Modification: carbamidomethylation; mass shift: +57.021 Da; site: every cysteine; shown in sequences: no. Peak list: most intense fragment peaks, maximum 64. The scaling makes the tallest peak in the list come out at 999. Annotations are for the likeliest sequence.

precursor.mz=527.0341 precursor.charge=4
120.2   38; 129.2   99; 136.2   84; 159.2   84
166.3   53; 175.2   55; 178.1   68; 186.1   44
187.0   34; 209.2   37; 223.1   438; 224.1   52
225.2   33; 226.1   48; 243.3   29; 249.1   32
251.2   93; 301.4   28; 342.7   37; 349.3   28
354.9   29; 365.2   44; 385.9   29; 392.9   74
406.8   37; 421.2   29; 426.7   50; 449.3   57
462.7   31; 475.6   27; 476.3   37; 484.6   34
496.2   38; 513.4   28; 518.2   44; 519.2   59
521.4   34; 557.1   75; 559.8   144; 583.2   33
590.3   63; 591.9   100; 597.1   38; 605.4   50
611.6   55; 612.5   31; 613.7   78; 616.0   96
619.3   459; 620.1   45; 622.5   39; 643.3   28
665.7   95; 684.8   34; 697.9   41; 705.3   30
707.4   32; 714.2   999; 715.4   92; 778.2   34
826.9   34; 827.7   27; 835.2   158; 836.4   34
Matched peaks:
714.2	y12^2+
619.3	y16^3+
223.1	a2
835.2	y14^2+
591.9	y10^2+
665.7	y11^2+
251.2	b2
136.2	Y immonium
175.2	y1
120.2	F immonium
Rank 1: SYSVNKPFEGVIPNLERR
Estimated probability: 99%
Modified residues: none | Formula: C94H149N27O28 | Calculated monoisotopic mass: 2104.1065 Da | Share of listed intensity explained: 50% | Bond coverage: 6 of 17 | Source protein: UvrABC system protein A (uvrA, A0A2N9ALM6) | Organism: Methylorubrum extorquens | Neutral mass: 2104.107 Da

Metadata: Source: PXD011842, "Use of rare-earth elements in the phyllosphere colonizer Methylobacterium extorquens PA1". Biological source: Methylorubrum extorquens PA1. Protein cleavage by trypsin. Recorded with HCD fragmentation (instrument: Orbitrap Fusion). Fragment m/z values are accurate only to about 0.5.